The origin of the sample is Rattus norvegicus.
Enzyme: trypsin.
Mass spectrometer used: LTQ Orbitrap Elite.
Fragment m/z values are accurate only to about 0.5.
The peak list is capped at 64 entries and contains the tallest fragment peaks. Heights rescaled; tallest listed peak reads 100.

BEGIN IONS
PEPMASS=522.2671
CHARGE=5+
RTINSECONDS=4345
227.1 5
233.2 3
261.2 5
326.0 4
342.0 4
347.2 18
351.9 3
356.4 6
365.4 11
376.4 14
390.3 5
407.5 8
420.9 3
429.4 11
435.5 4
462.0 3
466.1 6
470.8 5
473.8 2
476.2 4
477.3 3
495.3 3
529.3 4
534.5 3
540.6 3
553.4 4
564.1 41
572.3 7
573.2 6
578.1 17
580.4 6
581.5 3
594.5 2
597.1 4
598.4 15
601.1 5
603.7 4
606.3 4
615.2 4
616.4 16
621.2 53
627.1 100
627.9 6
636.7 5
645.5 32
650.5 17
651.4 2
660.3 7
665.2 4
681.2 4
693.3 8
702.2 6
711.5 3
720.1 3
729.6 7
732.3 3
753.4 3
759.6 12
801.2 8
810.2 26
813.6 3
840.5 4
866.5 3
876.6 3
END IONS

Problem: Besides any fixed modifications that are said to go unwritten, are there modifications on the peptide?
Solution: No, none to report.

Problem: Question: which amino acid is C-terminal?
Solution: The residue is arginine (R).

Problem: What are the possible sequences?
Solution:
  STLINSLFLTDLYSPEYPGPSHR	confident

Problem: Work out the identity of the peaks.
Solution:
  553.4 y5
  650.5 y6
  813.6 y7
  564.1 y10²⁺
  645.5 y11²⁺
  759.6 y13²⁺
  810.2 y14²⁺
  578.1 y15³⁺
  627.1 y16³⁺
  529.3 b5
  616.4 b6
  729.6 b7
  365.4 b7²⁺
  876.6 b8
  621.2 y16-H2O³⁺
  598.4 b6-H2O
  801.2 y14-H2O²⁺ or y21-H2O³⁺
  651.4 y6 iso1

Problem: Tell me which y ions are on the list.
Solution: y5, y6, y7, y10, y11, y13, y14, y15 and y16.